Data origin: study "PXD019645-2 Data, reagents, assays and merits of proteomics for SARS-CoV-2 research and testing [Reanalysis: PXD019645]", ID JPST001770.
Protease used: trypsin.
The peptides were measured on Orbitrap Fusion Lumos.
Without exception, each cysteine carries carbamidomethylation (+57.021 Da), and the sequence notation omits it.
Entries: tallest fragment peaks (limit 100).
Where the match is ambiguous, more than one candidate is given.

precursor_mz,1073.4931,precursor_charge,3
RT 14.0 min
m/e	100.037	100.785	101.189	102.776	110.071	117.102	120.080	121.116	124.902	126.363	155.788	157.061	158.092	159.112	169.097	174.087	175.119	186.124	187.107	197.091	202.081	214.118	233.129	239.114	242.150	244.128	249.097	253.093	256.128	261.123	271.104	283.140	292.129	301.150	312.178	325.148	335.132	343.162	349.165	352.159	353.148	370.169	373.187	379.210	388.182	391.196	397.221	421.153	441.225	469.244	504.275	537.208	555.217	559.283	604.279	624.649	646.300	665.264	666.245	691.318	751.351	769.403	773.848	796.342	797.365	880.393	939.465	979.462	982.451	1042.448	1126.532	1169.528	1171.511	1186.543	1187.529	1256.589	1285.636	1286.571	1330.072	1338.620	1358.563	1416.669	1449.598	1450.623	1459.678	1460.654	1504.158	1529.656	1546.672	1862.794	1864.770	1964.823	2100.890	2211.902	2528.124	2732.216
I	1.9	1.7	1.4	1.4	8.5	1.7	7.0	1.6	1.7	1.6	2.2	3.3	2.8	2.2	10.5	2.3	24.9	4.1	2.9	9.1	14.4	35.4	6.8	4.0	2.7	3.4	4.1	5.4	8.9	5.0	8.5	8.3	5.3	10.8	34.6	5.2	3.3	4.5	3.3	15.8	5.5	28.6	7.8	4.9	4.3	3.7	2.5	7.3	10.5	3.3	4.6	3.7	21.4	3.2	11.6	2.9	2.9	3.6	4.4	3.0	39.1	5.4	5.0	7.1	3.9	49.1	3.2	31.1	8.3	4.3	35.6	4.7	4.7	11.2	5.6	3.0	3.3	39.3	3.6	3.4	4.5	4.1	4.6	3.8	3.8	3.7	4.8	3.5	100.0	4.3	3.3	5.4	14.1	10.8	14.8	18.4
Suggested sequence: VNSSVGFSVLQHTSNDPYCFVEFYEHR (prob. 99%)
Modifications: only the fixed ones; Calculated mass: 3217.4563 Da; Mass error: +0.3 ppm; Matched intensity: 73%; Cleavages seen: 18 of 26; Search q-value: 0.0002
Fragment assignments:
* 175.12 = y1
* 312.18 = y2
* 441.23 = y3
* 604.28 = y4
* 751.35 = y5
* 880.39 = y6
* 979.46 = y7
* 1126.53 = y8
* 1286.57 = y9
* 1546.67 = y11
* 773.85 = y11^2+
* 1862.79 = y14
* 2100.89 = y16
* 1171.51 = y18^2+
* 2528.12 = y20
* 2732.22 = y22
* 1459.68 = y24^2+
* 214.12 = b2
* 301.15 = b3
* 388.18 = b4
* 158.09 = y1-NH3
* 1529.66 = y11-NH3
* 2211.90 = y17-NH3
* 197.09 = b2-NH3
* 283.14 = b3-H2O
* 370.17 = b4-H2O
* 469.24 = b5-H2O
* 186.12 = a2
* 159.11 = internal SV-CO
* 169.10 = internal SV-H2O
* 174.09 = internal NS-CO
* 187.11 = internal SV
* 202.08 = internal NS
* 233.13 = internal PY-CO
* 239.11 = internal HT
* 242.15 = internal LQ
* 244.13 = internal SVG
* 261.12 = internal PY
* 292.13 = internal GFS
* 379.21 = internal LQH
* 391.20 = internal SVGF
* 421.15 = internal PYC
* 110.07 = H immonium
* 120.08 = F immonium